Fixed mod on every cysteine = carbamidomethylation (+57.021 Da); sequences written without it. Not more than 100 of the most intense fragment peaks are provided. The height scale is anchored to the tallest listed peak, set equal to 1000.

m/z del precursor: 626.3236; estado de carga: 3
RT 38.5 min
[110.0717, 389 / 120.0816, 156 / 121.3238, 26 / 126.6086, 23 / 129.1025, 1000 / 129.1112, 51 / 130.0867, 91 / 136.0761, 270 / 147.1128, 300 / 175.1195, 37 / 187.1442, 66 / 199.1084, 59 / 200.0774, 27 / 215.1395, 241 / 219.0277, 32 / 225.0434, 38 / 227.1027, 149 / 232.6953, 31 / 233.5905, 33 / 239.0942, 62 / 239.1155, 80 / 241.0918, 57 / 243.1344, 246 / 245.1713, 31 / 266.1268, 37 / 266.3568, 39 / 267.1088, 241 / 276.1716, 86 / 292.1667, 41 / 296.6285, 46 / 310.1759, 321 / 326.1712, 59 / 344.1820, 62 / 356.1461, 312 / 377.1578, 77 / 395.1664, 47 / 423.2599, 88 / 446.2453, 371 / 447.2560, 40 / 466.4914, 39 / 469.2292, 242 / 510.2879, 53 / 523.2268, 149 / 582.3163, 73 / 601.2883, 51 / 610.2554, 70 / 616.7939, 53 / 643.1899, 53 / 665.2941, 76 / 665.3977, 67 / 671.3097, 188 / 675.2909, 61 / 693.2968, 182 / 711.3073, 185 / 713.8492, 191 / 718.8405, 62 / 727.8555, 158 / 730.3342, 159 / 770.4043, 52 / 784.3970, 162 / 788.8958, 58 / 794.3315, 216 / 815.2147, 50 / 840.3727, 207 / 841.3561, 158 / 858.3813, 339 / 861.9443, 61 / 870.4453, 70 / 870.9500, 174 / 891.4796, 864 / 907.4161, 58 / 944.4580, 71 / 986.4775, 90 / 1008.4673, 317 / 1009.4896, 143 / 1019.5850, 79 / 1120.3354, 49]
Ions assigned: {"immonium H": 110.0717, "immonium F": 120.0816, "y(1)-H2O": 129.1025, "y(1)-NH3": 130.0867, "immonium Y": 136.0761, "y(1)": 147.1128, "internal PE-CO": 199.1084, "internal EI-CO": 215.1395, "internal PE": 227.1027, "a(2)": 239.1155, "internal EI": 243.1344, "b(2)": 267.1088, "internal FK": 276.1716, "y(2)-H2O": 292.1667, "b(5)-H2O²⁺": 296.6285, "y(2)": 310.1759, "internal PEE": 356.1461, "b(3)-H2O": 377.1578, "b(3)": 395.1664, "y(3)": 423.2599, "y(7)²⁺": 446.2453, "internal PEEI": 469.2292, "y(8)²⁺": 510.2879, "b(4)": 523.2268, "internal PEEIL": 582.3163, "b(5)": 610.2554, "y(5)": 665.3977, "b(11)²⁺": 671.3097, "b(6)-H2O": 693.2968, "b(6)": 711.3073, "b(12)-H2O²⁺": 718.8405, "b(12)²⁺": 727.8555, "b(13)²⁺": 784.3970, "b(7)-H2O": 840.3727, "b(7)-NH3": 841.3561, "b(7)": 858.3813, "y(14)-NH3²⁺": 861.9443, "y(14)²⁺": 870.4453, "y(7)": 891.4796, "b(8)": 986.4775, "y(8)": 1019.5850}
Peptide candidates:
* HQ[+0.9840]QQSTFKPEEILYK (prob. 0.98)
Formula: C85H129N21O27; Calculated monoisotopic mass: 1875.9367 Da; Mass error: +6.5 ppm; Matched intensity: 75%; Bonds covered: 13 of 14; Neutral mass: 1875.949 Da; Residues the ladder does not order: P9-E10

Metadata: The specimen is from Homo sapiens. Protease used: trypsin. Ions fragmented via HCD.